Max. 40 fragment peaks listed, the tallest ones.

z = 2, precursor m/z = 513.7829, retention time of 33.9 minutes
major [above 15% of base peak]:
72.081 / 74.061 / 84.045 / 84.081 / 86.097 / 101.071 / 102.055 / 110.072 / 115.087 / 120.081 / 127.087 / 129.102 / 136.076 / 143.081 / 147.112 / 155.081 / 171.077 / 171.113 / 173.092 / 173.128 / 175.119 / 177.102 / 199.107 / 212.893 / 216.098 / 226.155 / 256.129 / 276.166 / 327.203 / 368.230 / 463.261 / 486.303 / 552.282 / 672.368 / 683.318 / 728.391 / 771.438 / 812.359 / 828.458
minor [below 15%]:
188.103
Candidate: TPGVGETPIR
Confidence: very high
Modified residues: none
Calculated monoisotopic mass: 1025.5506 Da
Mass error: +0.7 ppm
Intensity explained: 51%
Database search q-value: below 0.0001
Protein match: DNA replication licensing factor MCM4 (DPMN_179820, A0A9D4EHU2)
Protein positions: 97-106
Species: Dreissena polymorpha
Residues the ladder does not order: G5-E6, T7-I9
Labelled peaks:
- V immonium, 72.081
- a1, 74.061
- E-H2O immonium, 84.045
- L/I immonium, 86.097
- E immonium, 102.055
- PG-CO internal, 127.087
- PG internal, 155.081
- a2, 171.113
- y1, 175.119
- b2, 199.107
- b3, 256.129
- y3-NH3, 368.230
- y9++, 463.261
- y4, 486.303
- y6, 672.368
- y7, 771.438
- y8, 828.458

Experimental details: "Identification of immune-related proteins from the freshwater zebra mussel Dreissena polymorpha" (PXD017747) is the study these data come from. The specimen is from Dreissena polymorpha. Proteins were cut into peptides with trypsin. What were the spectra measured on? Q Exactive HF.